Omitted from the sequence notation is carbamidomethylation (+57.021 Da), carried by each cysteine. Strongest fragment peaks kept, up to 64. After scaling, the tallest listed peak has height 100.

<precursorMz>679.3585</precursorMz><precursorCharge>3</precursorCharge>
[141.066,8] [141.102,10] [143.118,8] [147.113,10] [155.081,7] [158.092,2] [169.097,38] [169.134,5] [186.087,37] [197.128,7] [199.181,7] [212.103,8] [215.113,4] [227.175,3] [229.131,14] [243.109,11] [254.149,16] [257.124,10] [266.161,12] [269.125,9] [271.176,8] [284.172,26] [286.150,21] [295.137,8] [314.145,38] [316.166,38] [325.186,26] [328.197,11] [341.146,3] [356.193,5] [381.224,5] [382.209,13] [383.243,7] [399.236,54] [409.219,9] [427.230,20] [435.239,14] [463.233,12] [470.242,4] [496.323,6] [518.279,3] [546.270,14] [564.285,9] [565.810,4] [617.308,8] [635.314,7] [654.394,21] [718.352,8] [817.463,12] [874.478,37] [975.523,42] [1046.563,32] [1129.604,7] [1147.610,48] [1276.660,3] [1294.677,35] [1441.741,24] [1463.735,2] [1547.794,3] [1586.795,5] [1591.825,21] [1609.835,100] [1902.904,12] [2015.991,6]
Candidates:
* AGGAGIPAFFTATGYGTLVHK - near certain
Formula: C95H142N24O26
Matched intensity: 76%
Protein match: Succinyl-CoA:3-ketoacid-coenzyme A transferase (NEMVEDRAFT_v1g180278, A7RNT1)
Location: 147-167
Protein's organism: Nematostella vectensis
Order not fixed by the main ion series: A1-G3, P7-A8, G16-T17
Fragment ions: 141.102 [int PA-CO] | 147.113 [y1+] | 158.092 [a3+] | 169.097 [int PA] | 186.087 [b3+] | 229.131 [a4+] | 243.109 [int GGAG] | 257.124 [b4+] | 266.161 [y2-H2O+] | 284.172 [y2+] | 286.150 [a5+] | 314.145 [b5+] | 316.166 [int PAF] | 383.243 [y3+] | 399.236 [a6+] | 409.219 [b6-H2O+] | 427.230 [b6+] | 463.233 [int PAFF] | 496.323 [y4+] | 564.285 [int PAFFT] | 635.314 [int PAFFTA] | 654.394 [y6+] | 817.463 [y7+] | 874.478 [y8+] | 975.523 [y9+] | 1046.563 [y10+] | 1129.604 [y11-H2O+] | 1147.610 [y11+] | 1276.660 [y12-H2O+] | 1294.677 [y12+] | 1441.741 [y13+] | 1591.825 [y15-H2O+] | 1609.835 [y15+]

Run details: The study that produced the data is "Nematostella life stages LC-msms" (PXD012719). organism=Nematostella vectensis. The digesting enzyme was trypsin. Measured on Q Exactive. Processing: isotope clusters collapsed and converted to charge 1; other peaks left as measured.